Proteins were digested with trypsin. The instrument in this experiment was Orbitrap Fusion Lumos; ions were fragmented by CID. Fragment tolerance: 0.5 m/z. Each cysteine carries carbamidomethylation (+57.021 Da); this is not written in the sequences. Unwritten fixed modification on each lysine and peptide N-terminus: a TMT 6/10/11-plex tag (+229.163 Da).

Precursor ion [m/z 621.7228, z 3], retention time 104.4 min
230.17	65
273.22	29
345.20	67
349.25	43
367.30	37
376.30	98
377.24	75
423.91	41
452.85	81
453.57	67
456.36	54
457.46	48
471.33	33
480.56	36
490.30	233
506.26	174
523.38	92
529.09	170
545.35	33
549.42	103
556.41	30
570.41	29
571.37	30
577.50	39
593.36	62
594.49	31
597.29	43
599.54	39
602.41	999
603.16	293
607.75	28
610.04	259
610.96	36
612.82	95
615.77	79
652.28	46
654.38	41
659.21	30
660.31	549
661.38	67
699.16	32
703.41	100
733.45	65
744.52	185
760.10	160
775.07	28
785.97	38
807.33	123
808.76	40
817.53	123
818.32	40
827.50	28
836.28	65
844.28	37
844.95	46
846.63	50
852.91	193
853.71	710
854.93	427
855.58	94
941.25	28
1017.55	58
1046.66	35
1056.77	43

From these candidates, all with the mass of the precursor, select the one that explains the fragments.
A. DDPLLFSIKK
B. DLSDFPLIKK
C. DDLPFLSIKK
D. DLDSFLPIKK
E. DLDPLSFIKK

It's B: DLSDFPLIKK.

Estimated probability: 0.99
Matched peaks: 345.20 = b1; 376.30 = y1; 452.85 = b6²⁺; 529.09 = y5²⁺; 545.35 = b3; 602.41 = y6²⁺; 660.31 = b4; 661.38 = b4 M+1; 703.41 = y8²⁺; 733.45 = y2; 744.52 = b9²⁺; 760.10 = y9²⁺; 807.33 = b5; 846.63 = y3; 1017.55 = b7; 1056.77 = y5